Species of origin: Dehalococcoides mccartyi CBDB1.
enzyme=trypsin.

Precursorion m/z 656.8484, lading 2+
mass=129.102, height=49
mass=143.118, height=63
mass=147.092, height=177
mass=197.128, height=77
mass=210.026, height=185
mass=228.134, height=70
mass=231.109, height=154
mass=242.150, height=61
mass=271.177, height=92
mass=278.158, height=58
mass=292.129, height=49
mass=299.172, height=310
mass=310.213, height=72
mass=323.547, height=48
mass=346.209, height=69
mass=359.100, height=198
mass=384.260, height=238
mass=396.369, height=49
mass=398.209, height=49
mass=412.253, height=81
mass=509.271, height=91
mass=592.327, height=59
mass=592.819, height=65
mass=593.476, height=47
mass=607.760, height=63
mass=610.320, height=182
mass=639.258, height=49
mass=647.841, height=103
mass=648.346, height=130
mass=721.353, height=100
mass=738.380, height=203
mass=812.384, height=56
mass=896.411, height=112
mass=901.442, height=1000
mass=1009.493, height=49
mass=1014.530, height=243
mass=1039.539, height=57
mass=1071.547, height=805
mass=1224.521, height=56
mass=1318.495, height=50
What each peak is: 346.209 is y3, 509.271 is y4, 610.320 is y5, 738.380 is y6, 901.442 is y7, 1014.530 is y8, 1071.547 is y9, 592.819 is y10 2+, 242.150 is b3, 299.172 is b4, 412.253 is b5, 129.102 is y1-H2O, 721.353 is y6-NH3, 271.177 is a4, 384.260 is a5, 647.841 is precursor-H2O 2+, 228.134 is internal GIG, 292.129 is internal YQ, 648.346 is precursor-H2O 2+ 13C
Peptide call: AGIGIYQTYAQK
Reliability: 99%
Other possibilities: none found
Mods: none | Elemental formula: C60H93N15O18 | Calculated monoisotopic mass: 1311.6823 Da | Error: -0.0 ppm | Share of listed intensity explained: 70% | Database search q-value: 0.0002 | Protein: Histidine--tRNA ligase (hisS, Q3ZWB6) | Residues: 351-362 | Organism: Dehalococcoides mccartyi | Measured neutral mass: 1311.682 Da | Order taken from the database: A1-G2, A10-K12